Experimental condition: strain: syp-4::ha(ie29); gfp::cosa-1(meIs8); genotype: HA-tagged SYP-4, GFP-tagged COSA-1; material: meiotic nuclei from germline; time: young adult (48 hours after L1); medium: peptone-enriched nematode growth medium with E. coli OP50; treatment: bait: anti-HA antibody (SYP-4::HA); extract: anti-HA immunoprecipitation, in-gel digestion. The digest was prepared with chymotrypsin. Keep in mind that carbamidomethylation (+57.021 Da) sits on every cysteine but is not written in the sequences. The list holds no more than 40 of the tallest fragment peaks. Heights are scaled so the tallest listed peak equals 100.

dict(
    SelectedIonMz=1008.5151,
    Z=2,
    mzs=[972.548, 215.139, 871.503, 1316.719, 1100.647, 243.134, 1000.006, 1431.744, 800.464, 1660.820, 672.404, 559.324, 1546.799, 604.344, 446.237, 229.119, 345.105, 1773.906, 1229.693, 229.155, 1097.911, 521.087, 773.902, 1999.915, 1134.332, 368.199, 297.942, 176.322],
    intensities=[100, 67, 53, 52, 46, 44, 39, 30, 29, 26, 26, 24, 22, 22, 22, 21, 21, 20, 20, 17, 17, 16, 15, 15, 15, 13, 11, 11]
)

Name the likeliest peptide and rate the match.
EILDNDSEKTAQIIEAAR 99%

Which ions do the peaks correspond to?
972.548,y9
215.139,a2
871.503,y8
1316.719,y12
1100.647,y10
243.134,b2
1000.006,prec-NH3++
1431.744,y13
800.464,y7
1660.820,y15
672.404,y6
559.324,y5
446.237,y4
229.119,internal LD
345.105,internal DND
1773.906,y16
1229.693,y11